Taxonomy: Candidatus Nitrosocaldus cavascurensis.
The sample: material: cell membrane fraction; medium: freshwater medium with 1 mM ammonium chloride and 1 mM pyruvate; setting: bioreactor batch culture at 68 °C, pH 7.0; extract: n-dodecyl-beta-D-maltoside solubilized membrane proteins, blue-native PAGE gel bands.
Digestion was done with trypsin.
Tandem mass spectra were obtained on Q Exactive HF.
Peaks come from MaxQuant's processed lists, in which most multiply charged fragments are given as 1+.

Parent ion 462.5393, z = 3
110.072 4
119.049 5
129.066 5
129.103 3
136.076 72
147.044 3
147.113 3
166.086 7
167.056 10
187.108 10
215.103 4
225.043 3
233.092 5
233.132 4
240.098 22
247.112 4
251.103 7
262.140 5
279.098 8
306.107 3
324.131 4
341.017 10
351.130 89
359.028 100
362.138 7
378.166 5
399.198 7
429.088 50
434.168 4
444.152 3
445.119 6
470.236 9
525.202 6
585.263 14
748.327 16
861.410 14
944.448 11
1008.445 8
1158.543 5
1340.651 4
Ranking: {"YDVM[Oxidation]LYDAHDK": 0.99}
Molecular formula: C61H88N14O21S | Error: -0.6 ppm | Explained intensity: 37% | Protein match: Putative S-layer domain protein (NCAV_1577, A0A2K5ASX3) | Order not shown by the fragments: Y1-D2
Interpreted peaks:
| m/z | ion |
|---|---|
| 147.11 | y1 |
| 262.14 | y2 |
| 399.20 | y3 |
| 470.24 | y4 |
| 585.26 | y5 |
| 748.33 | y6 |
| 861.41 | y7 |
| 1008.45 | y8 |
| 279.10 | b2 |
| 378.17 | b3 |
| 525.20 | b4 |
| 129.10 | y1-H2O |
| 944.45 | y8-CH4SO |
| 1158.54 | y10-CH4SO |
| 251.10 | a2 |
| 324.13 | internal DAH |
| 362.14 | internal DVM[Oxidation] |
| 110.07 | immonium H |
| 136.08 | immonium Y |